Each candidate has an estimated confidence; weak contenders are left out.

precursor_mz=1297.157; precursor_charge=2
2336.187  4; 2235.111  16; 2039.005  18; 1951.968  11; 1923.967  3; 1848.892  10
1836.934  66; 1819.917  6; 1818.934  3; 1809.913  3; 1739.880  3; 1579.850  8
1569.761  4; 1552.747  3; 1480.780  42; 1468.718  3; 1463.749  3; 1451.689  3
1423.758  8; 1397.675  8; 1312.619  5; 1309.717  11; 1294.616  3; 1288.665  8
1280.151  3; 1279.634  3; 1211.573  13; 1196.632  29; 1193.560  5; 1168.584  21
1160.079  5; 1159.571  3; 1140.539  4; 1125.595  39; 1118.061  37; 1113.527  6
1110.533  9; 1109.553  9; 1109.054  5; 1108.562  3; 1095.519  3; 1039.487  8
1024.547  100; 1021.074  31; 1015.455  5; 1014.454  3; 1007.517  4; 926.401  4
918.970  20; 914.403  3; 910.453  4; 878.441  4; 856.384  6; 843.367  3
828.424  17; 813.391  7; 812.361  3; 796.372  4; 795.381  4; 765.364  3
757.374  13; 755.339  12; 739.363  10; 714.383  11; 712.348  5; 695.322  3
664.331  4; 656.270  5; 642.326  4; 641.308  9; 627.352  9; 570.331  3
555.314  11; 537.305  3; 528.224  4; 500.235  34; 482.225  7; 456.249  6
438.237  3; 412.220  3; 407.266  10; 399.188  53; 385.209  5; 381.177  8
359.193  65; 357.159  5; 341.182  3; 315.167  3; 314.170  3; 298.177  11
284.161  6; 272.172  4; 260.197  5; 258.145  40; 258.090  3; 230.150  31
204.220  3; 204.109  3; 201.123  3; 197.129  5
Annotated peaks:
- y2, 260.197
- y3, 407.266
- y4, 570.331
- y5, 627.352
- y6, 714.383
- y7, 828.424
- y9, 1024.547
- y10, 1125.595
- y11, 1196.632
- y12, 1309.717
- y13, 1423.758
- y14, 1480.780
- y15, 1579.850
- y16, 1739.880
- y17, 1836.934
- y17 2+, 918.970
- y18, 1951.968
- y19, 2039.005
- y21, 2235.111
- y21 2+, 1118.061
- y22 2+, 1168.584
- b2, 258.145
- b3, 359.193
- b4, 456.249
- b5, 555.314
- b7, 757.374
- b9, 1014.454
- b10, 1113.527
- b13, 1397.675
- b14, 1468.718
- b15, 1569.761
- y9-NH3, 1007.517
- y10-NH3, 1108.562
- y14-NH3, 1463.749
- y17-H2O, 1818.934
- y17-NH3, 1819.917
- y21-H2O 2+, 1109.054
- y21-NH3 2+, 1109.553
- y22-H2O 2+, 1159.571
- y22-NH3 2+, 1160.079
- b3-H2O, 341.182
- b4-H2O, 438.237
- b5-H2O, 537.305
- b7-H2O, 739.363
- b10-H2O, 1095.519
- b14-NH3, 1451.689
- a2, 230.150
- internal-PV, 197.129
- internal-VT, 201.123
- internal-PC(+57.02), 258.090
- internal-PVS, 284.161
- internal-VTP, 298.177
- internal-PC(+57.02)V, 357.159
- internal-TPVS, 385.209
- internal-PVSD, 399.188
- internal-TPVN, 412.220
- internal-PC(+57.02)VGN, 528.224
- internal-PC(+57.02)VGNL, 641.308
- internal-PVSDPC(+57.02), 656.270
Candidates:
* (+57.02)-TVTPVSDPC(+57.02)VGNLATPVNSGYFIK (65%)
Neutral mass: 2592.299 Da

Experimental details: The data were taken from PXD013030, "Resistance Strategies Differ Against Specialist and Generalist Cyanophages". Sample conditions: organism: Synechococcus; treatment: cyanophage infection. The protease here was trypsin. Precursors were fragmented using HCD; instrument: Q Exactive.